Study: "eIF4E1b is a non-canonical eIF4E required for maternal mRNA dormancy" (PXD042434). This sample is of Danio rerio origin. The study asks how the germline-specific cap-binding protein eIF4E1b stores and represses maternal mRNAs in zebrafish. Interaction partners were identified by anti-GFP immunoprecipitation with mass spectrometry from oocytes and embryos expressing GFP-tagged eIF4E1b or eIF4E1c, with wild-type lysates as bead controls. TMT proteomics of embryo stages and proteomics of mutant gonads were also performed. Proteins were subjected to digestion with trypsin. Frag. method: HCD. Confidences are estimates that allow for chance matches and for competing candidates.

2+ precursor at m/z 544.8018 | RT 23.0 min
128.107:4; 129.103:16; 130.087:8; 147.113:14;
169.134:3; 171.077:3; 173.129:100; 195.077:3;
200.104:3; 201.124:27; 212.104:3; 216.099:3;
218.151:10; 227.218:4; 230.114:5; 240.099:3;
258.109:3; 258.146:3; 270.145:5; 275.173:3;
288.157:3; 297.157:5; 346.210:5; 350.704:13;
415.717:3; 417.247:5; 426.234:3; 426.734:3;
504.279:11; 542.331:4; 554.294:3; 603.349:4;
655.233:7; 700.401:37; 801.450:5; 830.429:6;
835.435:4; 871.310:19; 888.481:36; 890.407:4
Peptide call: TVSTPVSAAQK (confidence 99%)
Share of listed intensity explained: 77%
Backbone bonds with an ion: 9 of 10
Species: Danio rerio
Neutral mass: 1087.589 Da
Order not fixed by the main ion series: T1-V2
Assigned peaks:
| m/z | ion |
|---|---|
| 147.113 | y1 |
| 275.173 | y2 |
| 346.210 | y3 |
| 417.247 | y4 |
| 504.279 | y5 |
| 603.349 | y6 |
| 700.401 | y7 |
| 350.704 | y7++ |
| 801.450 | y8 |
| 888.481 | y9 |
| 201.124 | b2 |
| 288.157 | b3 |
| 129.103 | y1-H2O |
| 130.087 | y1-NH3 |
| 258.146 | y2-NH3 |
| 270.145 | b3-H2O |
| 173.129 | a2 |
| 200.104 | internal-AQ |
| 212.104 | internal-SAA-H2O |
| 230.114 | internal-SAA |
| 426.234 | internal-PVSAA |
| 554.294 | internal-PVSAAQ |